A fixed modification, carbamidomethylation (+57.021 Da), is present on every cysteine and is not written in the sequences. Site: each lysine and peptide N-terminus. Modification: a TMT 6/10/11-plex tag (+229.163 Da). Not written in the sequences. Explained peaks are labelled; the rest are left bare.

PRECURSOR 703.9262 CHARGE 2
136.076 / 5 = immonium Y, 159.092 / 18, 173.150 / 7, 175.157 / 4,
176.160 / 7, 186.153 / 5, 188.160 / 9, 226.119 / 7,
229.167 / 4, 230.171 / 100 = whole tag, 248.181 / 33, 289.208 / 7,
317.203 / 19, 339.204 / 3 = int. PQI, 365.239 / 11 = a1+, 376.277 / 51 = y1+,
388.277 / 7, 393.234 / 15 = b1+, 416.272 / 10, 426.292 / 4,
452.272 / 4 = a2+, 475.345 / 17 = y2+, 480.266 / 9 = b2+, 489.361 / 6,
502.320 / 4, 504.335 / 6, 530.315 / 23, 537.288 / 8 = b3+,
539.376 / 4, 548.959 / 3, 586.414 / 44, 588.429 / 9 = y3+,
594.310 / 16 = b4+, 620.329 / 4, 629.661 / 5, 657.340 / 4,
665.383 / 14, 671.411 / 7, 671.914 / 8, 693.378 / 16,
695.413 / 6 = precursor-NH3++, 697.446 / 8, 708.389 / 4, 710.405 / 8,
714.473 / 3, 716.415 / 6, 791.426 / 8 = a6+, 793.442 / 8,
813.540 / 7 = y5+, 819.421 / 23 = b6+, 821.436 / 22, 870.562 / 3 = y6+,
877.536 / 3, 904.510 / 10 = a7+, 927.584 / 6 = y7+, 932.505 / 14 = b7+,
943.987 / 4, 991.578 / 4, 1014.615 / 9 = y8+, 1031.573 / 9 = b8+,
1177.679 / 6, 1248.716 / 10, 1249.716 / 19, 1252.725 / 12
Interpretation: YSGGPQIVK [confident]
Modifications: only the fixed ones; Molecular formula: C59[13C]8H109N13[15N]2O17; Error: +3.1 ppm; Share of listed intensity explained: 46%; Bond coverage: 7 of 8; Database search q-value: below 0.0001; Order not shown by the fragments: P5-Q6

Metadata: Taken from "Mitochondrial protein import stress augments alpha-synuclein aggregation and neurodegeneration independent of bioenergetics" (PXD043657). Origin (species): Mus musculus. Recorded for this sample: material: spinal cord, Triton X-100 insoluble fraction; extract: 0.5% Triton X-100 insoluble fraction. The digest was prepared with trypsin. Tandem mass spectra were obtained on Orbitrap Fusion Lumos.